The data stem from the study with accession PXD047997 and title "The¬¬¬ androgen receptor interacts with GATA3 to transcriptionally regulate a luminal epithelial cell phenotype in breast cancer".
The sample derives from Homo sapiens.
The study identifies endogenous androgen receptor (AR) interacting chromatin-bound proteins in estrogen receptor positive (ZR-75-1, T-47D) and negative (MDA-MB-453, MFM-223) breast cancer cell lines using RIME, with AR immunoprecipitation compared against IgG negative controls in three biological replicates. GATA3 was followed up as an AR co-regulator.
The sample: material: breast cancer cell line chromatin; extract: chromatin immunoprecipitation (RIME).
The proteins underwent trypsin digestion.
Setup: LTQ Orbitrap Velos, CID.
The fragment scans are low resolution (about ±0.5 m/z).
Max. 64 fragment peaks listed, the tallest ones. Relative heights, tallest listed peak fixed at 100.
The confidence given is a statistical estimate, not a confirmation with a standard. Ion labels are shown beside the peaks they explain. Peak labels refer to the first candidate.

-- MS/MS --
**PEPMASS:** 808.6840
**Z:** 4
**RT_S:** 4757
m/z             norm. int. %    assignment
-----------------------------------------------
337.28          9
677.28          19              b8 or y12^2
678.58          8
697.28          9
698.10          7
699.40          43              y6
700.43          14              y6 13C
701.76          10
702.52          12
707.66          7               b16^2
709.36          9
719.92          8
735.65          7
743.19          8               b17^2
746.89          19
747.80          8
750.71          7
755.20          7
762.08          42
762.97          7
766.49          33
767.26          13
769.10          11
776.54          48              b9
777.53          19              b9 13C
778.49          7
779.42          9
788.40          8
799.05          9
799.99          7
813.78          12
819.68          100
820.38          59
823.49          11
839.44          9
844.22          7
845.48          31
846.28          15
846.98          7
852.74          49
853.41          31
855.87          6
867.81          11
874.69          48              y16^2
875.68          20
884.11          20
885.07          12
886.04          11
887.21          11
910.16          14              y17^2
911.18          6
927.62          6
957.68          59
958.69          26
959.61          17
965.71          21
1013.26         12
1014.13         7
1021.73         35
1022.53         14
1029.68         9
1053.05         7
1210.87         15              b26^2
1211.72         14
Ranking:
* VAPAPAAVVPPTGPGMAPVPTGVFTDIPISNIR, carrying a sodium ion in place of a proton (+21.982 Da) at an undetermined site (prob. 40%)
* something else (prob. 60%)
Measured neutral mass: 3230.707 Da